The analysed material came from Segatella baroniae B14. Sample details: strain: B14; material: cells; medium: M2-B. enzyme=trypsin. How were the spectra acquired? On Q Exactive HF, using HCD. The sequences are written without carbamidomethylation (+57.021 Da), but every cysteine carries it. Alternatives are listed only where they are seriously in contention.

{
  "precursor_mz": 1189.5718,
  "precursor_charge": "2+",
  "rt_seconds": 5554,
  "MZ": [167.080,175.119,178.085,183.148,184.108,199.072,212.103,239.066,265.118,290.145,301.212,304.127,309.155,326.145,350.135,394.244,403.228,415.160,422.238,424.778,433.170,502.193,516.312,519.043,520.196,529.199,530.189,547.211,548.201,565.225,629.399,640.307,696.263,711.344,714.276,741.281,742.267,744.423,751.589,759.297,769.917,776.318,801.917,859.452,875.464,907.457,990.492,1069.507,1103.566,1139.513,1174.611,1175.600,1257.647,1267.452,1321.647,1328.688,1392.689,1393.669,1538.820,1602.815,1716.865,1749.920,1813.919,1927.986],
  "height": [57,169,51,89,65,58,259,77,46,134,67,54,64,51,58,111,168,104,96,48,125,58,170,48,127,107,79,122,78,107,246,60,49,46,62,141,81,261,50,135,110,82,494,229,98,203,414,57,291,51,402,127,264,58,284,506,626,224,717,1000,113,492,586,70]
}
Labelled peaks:
175.119 → y1
290.145 → y2
403.228 → y3
516.312 → y4
629.399 → y5
744.423 → y6
859.452 → y7
990.492 → y8
1103.566 → y9
1174.611 → y10
1321.647 → y11
1392.689 → y12
1602.815 → y14
801.917 → y14(2+)
1716.865 → y15
1813.919 → y16
907.457 → y16(2+)
1927.986 → y17
350.135 → b3
565.225 → b5
776.318 → b7
1257.647 → y11-CH4SO
1328.688 → y12-CH4SO
1538.820 → y14-CH4SO
769.917 → y14-CH4SO(2+)
1749.920 → y16-CH4SO
875.464 → y16-CH4SO(2+)
433.170 → b4-H2O
547.211 → b5-H2O
548.201 → b5-NH3
759.297 → b7-NH3
184.108 → int NP-CO
212.103 → int NP
265.118 → int YT
309.155 → int PNP
326.145 → int NPN
422.238 → int PNPI
640.307 → int PNPIAM[Oxidation]
Peptide call: EGYTNPNPIAM[Oxidation]ALMDDILLDR (99%)
Theoretical neutral mass: 2377.1294 Da; Error: -0.1 ppm; Matched intensity: 82%; Bond coverage: 17 of 20; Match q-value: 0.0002; Organism: Segatella baroniae; Precursor neutral mass: 2377.129 Da